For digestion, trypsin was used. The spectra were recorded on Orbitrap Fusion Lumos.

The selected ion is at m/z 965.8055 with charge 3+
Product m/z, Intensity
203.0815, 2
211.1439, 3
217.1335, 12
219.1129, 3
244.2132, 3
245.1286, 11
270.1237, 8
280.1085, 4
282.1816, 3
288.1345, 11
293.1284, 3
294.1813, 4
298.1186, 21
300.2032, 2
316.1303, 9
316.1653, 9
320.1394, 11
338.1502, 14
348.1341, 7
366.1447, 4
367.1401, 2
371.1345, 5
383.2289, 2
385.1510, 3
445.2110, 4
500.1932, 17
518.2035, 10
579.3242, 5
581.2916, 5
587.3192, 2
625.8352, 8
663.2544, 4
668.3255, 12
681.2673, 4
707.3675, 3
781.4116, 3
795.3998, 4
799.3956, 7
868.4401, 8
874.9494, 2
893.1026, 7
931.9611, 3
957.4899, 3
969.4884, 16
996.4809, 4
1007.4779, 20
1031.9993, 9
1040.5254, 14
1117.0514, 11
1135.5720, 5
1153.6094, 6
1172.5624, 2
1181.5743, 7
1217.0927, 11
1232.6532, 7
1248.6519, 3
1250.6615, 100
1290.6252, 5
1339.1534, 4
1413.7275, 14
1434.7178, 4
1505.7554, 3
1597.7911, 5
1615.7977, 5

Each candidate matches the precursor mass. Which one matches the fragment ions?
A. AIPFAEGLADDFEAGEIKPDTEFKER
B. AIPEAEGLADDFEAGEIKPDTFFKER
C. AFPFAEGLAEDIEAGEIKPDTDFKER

Chosen: C (AFPFAEGLAEDIEAGEIKPDTDFKER).

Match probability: 0.99
Interpreted peaks:
219.1129  b2
316.1653  b3
445.2110  internal PFAE
579.3242  y4
795.3998  y6
893.1026  y24+++
931.9611  y16++
996.4809  y17++
1007.4779  y8
1031.9993  y18++
1117.0514  y20++
1135.5720  y9
1172.5624  y21-H2O++
1181.5743  y21++
1217.0927  y22++
1248.6519  y10
1290.6252  y23++
1339.1534  y24++
1434.7178  y12
1505.7554  y13